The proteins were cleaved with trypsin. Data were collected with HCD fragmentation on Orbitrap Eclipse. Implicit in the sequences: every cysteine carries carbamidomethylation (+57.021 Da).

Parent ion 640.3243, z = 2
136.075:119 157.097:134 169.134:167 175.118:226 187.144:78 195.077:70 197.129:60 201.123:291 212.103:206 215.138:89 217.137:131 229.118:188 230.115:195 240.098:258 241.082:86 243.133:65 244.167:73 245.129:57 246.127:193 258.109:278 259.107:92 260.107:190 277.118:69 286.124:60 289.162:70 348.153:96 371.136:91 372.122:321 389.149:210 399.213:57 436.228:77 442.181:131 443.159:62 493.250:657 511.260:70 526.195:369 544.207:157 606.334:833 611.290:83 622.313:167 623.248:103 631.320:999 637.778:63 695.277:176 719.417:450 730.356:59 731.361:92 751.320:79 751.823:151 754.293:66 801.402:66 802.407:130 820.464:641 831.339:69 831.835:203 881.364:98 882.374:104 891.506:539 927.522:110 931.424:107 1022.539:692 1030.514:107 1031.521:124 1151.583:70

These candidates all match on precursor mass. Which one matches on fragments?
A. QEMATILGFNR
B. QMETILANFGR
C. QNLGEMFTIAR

A

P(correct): 99%
Identified fragments: 631.320 is precursor-H2O^2; 606.334 is y5; 1022.539 is y9; 493.250 is y4; 820.464 is y7; 891.506 is y8; 719.417 is y6; 372.122 is b3-NH3; 258.109 is b2; 240.098 is b2-H2O; 175.118 is y1; 389.149 is b3; 230.115 is a2; 544.207 is b5-NH3; 442.181 is b4-H2O; 371.136 is b3-H2O; 215.138 is internal-TI; 241.082 is b2-NH3; 187.144 is internal-TI-CO; 436.228 is y3; 289.162 is y2; 1151.583 is y10; 443.159 is b4-NH3; 197.129 is internal-TI-H2O